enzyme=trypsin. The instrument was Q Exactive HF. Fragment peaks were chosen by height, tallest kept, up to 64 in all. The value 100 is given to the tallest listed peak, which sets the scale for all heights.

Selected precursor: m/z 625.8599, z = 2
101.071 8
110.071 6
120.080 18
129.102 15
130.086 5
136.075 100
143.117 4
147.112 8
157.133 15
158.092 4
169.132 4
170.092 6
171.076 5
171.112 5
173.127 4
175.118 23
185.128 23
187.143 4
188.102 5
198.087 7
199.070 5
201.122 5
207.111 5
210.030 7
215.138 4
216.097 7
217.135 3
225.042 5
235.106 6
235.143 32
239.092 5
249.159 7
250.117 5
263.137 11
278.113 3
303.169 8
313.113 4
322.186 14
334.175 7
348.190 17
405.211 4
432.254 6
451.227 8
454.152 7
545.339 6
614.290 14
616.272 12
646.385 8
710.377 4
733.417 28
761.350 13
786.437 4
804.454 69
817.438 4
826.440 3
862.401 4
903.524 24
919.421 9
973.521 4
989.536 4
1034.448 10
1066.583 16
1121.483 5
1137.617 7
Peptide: IAYVASTLSAVR
Posterior probability: 99%
PTMs: none; Chemical formula: C56H95N15O17; Theoretical neutral mass: 1249.7030 Da; Mass error: +1.8 ppm; Bond coverage: 9 of 11; Measured neutral mass: 1249.705 Da; Order not fixed by the main ion series: S9-V11
Fragment ions: y1 +R 175.118, y4 +SAV 432.254, y5 +L 545.339, y6 +T 646.385, y7 +S 733.417, y8 +A 804.454, y9 +V 903.524, y10 +Y 1066.583, y11 +A 1137.617, b2 +IA 185.128, b3 +Y 348.190, y1-NH3 158.092, y8-H2O 786.437, a2 157.133, int. VA-CO 143.117, int. VA 171.112, int. LS-CO 173.127, int. TL-CO 187.143, int. LS 201.122, int. AY-CO 207.111, int. TL 215.138, int. AY 235.106, int. YV-CO 235.143, int. YV 263.137, int. AYV 334.175, int. AYVA 405.211, immonium Y 136.075